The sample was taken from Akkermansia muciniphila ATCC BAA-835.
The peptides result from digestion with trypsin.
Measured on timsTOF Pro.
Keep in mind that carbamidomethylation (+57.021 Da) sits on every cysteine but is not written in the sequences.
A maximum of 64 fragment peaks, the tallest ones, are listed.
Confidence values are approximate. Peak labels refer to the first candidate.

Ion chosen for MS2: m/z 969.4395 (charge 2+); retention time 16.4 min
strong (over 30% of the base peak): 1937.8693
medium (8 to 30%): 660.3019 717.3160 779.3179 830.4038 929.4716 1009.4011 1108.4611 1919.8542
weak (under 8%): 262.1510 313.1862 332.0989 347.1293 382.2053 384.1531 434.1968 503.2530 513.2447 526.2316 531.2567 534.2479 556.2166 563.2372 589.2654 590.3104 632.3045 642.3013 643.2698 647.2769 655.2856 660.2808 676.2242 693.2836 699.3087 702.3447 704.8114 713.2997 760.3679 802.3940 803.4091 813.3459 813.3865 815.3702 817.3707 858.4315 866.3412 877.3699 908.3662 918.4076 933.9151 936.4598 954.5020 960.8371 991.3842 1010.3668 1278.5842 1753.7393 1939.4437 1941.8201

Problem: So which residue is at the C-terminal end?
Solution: Arginine, symbol R.

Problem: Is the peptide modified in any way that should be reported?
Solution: No modification to report.

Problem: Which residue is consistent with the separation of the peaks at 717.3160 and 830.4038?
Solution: The gap comes to 113.0878. The residue that fits is leucine or isoleucine (L/I), residue mass 113.0841.

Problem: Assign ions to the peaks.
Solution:
| m/z | ion |
|---|---|
| 262.15 | y_2 |
| 434.20 | y_4 |
| 563.24 | y_5 |
| 779.32 | y_7 |
| 908.37 | y_8 |
| 1009.40 | y_9 |
| 1108.46 | y_10 |
| 1278.58 | y_12 |
| 813.35 | y_15++ |
| 1753.74 | y_16 |
| 877.37 | y_16++ |
| 933.92 | y_17++ |
| 313.19 | b_3 |
| 531.26 | b_5 |
| 660.30 | b_6 |
| 717.32 | b_7 |
| 830.40 | b_8 |
| 929.47 | b_9 |
| 991.38 | y_9-H2O |
| 382.21 | b_4-H2O |
| 513.24 | b_5-H2O |
| 642.30 | b_6-H2O |
| 643.27 | b_6-NH3 |
| 699.31 | b_7-H2O |
| 813.39 | b_8-NH3 |
| 632.30 | a_6 |
| 1937.87 | prec |

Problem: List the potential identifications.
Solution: ALQSMEGIVTESEEGDSR
Assignment confidence: confident

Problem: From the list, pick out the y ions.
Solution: y2, y4, y5, y7, y8, y9, y10, y12, y15, y16 and y17.

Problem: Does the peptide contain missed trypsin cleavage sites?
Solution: None present.

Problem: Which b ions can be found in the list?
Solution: b3, b5, b6, b7, b8 and b9.

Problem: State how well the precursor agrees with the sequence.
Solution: Calculated m/z: 969.4415; error: -2.0 ppm.